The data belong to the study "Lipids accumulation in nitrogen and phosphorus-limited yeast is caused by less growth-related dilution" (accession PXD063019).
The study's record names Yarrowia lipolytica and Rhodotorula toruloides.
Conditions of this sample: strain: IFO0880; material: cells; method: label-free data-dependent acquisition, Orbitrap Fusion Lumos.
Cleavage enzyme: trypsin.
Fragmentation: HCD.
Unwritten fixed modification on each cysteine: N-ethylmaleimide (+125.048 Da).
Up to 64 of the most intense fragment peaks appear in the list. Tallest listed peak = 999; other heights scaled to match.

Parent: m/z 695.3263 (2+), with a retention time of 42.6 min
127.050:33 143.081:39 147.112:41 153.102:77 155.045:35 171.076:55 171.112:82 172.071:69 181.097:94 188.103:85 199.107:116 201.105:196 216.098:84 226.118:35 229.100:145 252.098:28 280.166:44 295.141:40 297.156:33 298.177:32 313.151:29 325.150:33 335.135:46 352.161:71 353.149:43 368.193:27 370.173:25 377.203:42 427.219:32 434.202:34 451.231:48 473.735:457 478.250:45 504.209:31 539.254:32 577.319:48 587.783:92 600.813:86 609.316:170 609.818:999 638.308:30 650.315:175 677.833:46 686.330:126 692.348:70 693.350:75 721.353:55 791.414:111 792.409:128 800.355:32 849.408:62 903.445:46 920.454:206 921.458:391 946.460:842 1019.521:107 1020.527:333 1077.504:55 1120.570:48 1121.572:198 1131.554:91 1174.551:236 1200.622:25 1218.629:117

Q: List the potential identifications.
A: NTPMPGAAPSGFDK
Posterior probability: 99%
Alternative assignments: n/a

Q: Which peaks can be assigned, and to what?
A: y1 (147.11), a2 (188.10), b2 (216.10), internal PGA (226.12), b3-H2O (295.14), internal PGAA (297.16), b3 (313.15), y10++ (473.74), internal PSGFD (504.21), y11++ (539.25), y12++ (587.78), y13++ (638.31), y6 (650.32), p-H2O++ (686.33), y7 (721.35), y9 (849.41), y10 (946.46), y11 (1077.50), y12 (1174.55)
Probable co-eluting peptide: GNPTVEVDVTTEK (2+), giving b2 (172.07), b4 (370.17), y3 (377.20), y4 (478.25), y5 (577.32), y6 (692.35), y7 (791.41), y8 (920.45), y9 (1019.52), y10 (1120.57)